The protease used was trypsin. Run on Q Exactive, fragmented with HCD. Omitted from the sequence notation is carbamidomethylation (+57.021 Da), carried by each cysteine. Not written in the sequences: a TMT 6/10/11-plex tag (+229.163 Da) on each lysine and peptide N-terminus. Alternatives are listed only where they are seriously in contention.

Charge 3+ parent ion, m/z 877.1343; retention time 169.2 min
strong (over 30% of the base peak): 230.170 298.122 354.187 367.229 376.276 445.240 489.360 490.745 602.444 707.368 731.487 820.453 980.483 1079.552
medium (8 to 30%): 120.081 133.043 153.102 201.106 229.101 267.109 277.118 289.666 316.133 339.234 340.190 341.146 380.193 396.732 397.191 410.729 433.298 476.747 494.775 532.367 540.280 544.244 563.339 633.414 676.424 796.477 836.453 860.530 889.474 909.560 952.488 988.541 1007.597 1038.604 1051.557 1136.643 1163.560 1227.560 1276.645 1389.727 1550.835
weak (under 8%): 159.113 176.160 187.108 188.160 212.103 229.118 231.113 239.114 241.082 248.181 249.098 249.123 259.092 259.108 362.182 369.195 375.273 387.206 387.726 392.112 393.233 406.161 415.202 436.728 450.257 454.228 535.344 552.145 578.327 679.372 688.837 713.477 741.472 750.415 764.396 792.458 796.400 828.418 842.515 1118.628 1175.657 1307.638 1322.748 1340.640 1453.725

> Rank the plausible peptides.
HPNEICVPMSVEFEELLK
Certainty: confident
Alternatives: none found

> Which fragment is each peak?
120.081 Imm-F, 133.043 Imm-C(cam), 159.113 int(SV-CO), 187.108 int(SV), 201.106 int(PM-CO), 212.103 int(PN), 229.101 int(PM), 229.118 int(VE), 230.170 tag ion, 241.082 int(EE-H2O), 249.123 int(EF-CO), 259.092 int(EE), 259.108 int(EF-H2O), 277.118 int(EF), 289.666 b3^2+, 298.122 int(PMS-H2O), 316.133 int(PMS), 339.234 a1, 341.146 int(PNE), 354.187 b4^2+, 367.229 b1, 376.276 y1, 406.161 int(EFE), 410.729 b5^2+, 415.202 int(VPMS), 454.228 int(PNEI), 489.360 y2, 490.745 b6^2+, 540.280 b7^2+, 544.244 int(PMSVE), 578.327 b3, 602.444 y3, 679.372 a4, 688.837 b10-H2O^2+, 707.368 b4, 713.477 y4-H2O, 731.487 y4, 792.458 a5, 820.453 b5, 842.515 y5-H2O, 860.530 y5, 952.488 a6, 980.483 b6, 1007.597 y6, 1051.557 a7, 1079.552 b7, 1118.628 y7-H2O, 1136.643 y7, 1307.638 b9, 1322.748 y9, 1550.835 y11

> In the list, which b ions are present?
b1, b3, b4, b5, b6, b7 and b9.

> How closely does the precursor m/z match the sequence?
Using the theoretical m/z of 877.1305, one obtains an error of +4.3 ppm.